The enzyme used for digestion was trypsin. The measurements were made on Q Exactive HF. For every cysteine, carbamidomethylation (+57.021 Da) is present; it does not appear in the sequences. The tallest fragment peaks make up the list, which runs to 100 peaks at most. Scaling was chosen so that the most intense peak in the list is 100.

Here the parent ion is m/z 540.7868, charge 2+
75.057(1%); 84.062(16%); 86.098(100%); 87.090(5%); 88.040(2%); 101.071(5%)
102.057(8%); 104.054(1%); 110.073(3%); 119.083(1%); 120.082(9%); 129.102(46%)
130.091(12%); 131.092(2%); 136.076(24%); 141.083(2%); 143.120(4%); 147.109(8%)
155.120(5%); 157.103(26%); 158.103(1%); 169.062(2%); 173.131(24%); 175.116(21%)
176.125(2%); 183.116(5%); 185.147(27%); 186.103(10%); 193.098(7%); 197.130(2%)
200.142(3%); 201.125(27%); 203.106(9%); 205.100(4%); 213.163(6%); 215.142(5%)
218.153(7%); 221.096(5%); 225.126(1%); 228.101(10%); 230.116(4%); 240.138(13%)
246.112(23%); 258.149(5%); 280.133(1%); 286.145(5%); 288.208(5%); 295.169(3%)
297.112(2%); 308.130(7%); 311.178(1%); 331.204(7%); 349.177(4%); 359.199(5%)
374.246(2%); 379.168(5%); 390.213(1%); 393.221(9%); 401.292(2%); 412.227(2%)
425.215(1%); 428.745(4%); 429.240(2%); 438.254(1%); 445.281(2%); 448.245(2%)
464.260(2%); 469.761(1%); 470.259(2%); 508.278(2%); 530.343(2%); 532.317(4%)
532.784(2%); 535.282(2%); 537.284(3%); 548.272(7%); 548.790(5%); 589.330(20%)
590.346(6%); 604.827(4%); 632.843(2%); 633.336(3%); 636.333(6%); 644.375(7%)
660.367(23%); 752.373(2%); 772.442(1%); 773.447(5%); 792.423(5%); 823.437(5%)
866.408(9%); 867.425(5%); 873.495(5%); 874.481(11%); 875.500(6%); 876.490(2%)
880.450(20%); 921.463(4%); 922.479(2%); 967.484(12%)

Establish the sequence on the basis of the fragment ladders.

The precursor has m/z 540.7868 and charge 2+, which gives a neutral mass of 1079.559 Da.

y series (read from the C-terminus; start 19.018, water plus a proton):
y2 218.153: +199.135 = perhaps A + K (order unknown)
y 374.246: +156.093 = perhaps R, or G + V (order unknown)
y 445.281: +71.035 = A
y 532.317: +87.036 = S
y 589.330: +57.013 = G
y 660.367: +71.037 = A
y 823.437: +163.070 = Y
y 880.450: +57.013 = G
y 967.484: +87.034 = S
Remaining mass between the last y ion and MH+: 113.08 = L/I

Starting from a proton (1.007), the b series reads from the N-terminus:
b2 201.125: +200.118 = perhaps L/I + S, or T + V (order unknown)
b3 258.149: +57.024 = G

Combined: LSGYAGSA{156.093}{199.135}. These steps give only the mass of each gap. Any L could be I.

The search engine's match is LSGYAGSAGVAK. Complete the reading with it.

- GV: calculated 156.090, observed 156.093
- AK: calculated 199.132, observed 199.135
Peptide mass: 1079.561 Da (calculated).

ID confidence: 0.99
Fragment matches: {"imm. L/I": 86.098, "y1-H2O": 129.102, "b2": 201.125, "a2": 173.131, "imm. Y": 136.076, "y8": 660.367, "y7": 589.330, "y10": 880.450, "b3-H2O": 240.138, "y11": 967.484, "y2": 218.153, "b2-H2O": 183.116, "y9": 823.437, "b3": 258.149, "y6": 532.317, "y2-H2O": 200.142, "y7^2": 295.169, "y4": 374.246, "y9^2": 412.227, "y5": 445.281}
Apparently also in the isolation window: GVEGVTSVSDK/2 at m/z 539.27, with b3 286.145, y3 349.177, y4 448.245, y9 921.463